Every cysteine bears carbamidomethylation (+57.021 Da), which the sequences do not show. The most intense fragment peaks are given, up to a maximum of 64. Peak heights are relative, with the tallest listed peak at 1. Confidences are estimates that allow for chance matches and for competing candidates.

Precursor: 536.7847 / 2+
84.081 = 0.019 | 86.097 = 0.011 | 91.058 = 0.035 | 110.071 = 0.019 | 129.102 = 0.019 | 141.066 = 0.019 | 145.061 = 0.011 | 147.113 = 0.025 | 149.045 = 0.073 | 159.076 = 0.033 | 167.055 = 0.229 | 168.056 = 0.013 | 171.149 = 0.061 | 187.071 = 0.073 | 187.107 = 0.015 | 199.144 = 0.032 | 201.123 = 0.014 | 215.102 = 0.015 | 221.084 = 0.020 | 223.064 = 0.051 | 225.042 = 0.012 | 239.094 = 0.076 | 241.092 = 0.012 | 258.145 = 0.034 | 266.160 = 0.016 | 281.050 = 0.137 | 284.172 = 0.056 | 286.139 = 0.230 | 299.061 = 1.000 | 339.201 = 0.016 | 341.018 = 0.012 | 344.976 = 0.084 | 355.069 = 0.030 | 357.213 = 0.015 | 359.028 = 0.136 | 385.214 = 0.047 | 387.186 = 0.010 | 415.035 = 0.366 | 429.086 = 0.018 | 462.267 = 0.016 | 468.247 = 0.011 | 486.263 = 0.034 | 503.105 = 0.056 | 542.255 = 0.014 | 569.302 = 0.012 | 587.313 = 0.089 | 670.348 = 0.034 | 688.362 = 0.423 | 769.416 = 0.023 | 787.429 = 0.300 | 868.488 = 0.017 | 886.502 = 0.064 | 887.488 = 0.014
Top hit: ADVVTTTTHK
Certainty: 99%
PTMs: none | Elemental formula: C45H77N13O17 | Mass error: -1.1 ppm | Explained intensity: 38% | Neutral mass: 1071.555 Da | Specificity: one end was not made by the enzyme | Residues the ladder does not order: A1-D2
Identified fragments: imm K-NH3 (84.081) | imm H (110.071) | y1-H2O (129.102) | y1 (147.113) | a2 (159.076) | b2 (187.071) | a3 (258.145) | y2-H2O (266.160) | y2 (284.172) | b3 (286.139) | a4 (357.213) | b4 (385.214) | b5-H2O (468.247) | b5 (486.263) | b6-H2O (569.302) | b6 (587.313) | b7-H2O (670.348) | b7 (688.362) | y7-H2O (769.416) | y7 (787.429) | y8-H2O (868.488) | y8 (886.502)

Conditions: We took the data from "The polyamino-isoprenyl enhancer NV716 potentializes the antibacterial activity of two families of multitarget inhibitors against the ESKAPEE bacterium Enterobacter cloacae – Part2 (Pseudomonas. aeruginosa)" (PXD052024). The specimen is from Pseudomonas aeruginosa BWHPSA046. Sample details: strain: PAO1; material: total cell lysate; extract: streptavidin enrichment of desthiobiotin-clicked proteins. Digestion: trypsin. Measurements were performed with Q Exactive Plus as the instrument. Fragment m/z values are singly charged equivalents where a charge could be assigned, and as recorded otherwise.